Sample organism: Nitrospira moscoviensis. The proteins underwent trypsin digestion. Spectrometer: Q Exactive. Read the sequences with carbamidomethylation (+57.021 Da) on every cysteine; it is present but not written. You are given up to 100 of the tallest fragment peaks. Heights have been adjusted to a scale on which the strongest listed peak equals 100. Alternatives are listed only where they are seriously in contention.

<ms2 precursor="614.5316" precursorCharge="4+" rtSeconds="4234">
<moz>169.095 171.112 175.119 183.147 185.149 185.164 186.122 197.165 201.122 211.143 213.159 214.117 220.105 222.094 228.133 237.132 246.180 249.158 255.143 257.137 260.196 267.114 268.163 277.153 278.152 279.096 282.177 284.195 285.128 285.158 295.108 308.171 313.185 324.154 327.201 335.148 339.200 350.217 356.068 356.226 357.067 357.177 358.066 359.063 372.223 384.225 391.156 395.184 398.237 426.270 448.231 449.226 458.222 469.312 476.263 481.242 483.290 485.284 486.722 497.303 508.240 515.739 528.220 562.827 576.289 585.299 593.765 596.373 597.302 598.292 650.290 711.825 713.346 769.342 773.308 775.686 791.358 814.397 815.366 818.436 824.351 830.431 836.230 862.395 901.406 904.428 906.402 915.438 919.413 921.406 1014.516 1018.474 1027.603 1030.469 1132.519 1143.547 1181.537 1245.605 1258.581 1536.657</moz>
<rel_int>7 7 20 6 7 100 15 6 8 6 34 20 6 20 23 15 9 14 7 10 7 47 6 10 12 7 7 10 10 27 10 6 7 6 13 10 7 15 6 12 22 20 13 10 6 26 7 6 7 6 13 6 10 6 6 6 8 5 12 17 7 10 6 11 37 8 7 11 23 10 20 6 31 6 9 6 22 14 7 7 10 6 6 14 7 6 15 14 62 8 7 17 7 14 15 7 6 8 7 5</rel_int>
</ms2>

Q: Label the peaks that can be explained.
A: 175.119 y1, 267.114 a2, 295.108 b2, 335.148 y2, 350.217 internal-LVH, 357.177 y5++, 391.156 internal-FQD, 448.231 y3, 449.226 y7-H2O++, 458.222 y7++, 515.739 y8++, 528.220 internal-HFQD, 576.289 y4, 650.290 y15+++, 713.346 y5, 814.397 y6, 824.351 y13-NH3++, 906.402 y14++, 915.438 y7, 1030.469 y8, 1143.547 y9, 1258.581 y10, 1536.657 y12

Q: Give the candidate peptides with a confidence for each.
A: MYLVHFQDYDLDTTHQICR
Estimated probability: 99%

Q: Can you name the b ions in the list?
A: b2.

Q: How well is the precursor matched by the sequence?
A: Using the theoretical m/z of 614.5347, one obtains an error of -5.0 ppm.

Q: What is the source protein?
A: Putative Nitrite oxidoreductase, alpha subunit (NITMOv2_4538, A0A0K2GJY5), residues 485 to 503.

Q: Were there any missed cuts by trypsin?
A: None.